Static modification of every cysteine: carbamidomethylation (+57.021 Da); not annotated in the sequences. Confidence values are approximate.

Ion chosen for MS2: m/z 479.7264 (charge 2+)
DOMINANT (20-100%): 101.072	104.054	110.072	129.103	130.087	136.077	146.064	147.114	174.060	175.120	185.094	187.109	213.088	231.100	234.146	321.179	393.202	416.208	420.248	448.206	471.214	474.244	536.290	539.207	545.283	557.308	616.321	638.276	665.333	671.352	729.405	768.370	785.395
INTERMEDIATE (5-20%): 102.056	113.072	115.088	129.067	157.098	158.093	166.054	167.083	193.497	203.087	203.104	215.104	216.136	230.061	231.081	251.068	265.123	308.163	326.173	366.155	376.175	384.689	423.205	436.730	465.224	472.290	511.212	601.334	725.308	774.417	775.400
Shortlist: {"(+42.01)-MNNHVSSK": 0.99}
Modified residues: acetylation on the N-terminus
Chemical formula: C38H63N13O14S
Theoretical neutral mass: 957.4338 Da
Precursor mass error: +4.6 ppm
Cleavages seen: 7 of 7
Measured neutral mass: 957.438 Da
Fragment annotation:
- immonium M, 104.054
- immonium H, 110.072
- y1-H2O, 129.103
- y1-NH3, 130.087
- a1, 146.064
- y1, 147.114
- b1, 174.060
- internal VS, 187.109
- y2-H2O, 216.136
- y2, 234.146
- y3, 321.179
- internal NNH, 366.155
- y7-NH3 2+, 384.689
- y7 2+, 393.202
- y4, 420.248
- internal NNHV, 465.224
- p-NH3 2+, 471.214
- a4, 511.212
- b4, 539.207
- y5, 557.308
- b5, 638.276
- y6, 671.352
- b6, 725.308
- y7-NH3, 768.370
- y7, 785.395

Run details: Sample species: Homo sapiens. The sample: material: saliva; clinical group: healthy; fraction: 5. Protein digestion was performed with trypsin. Fragmentation used: HCD.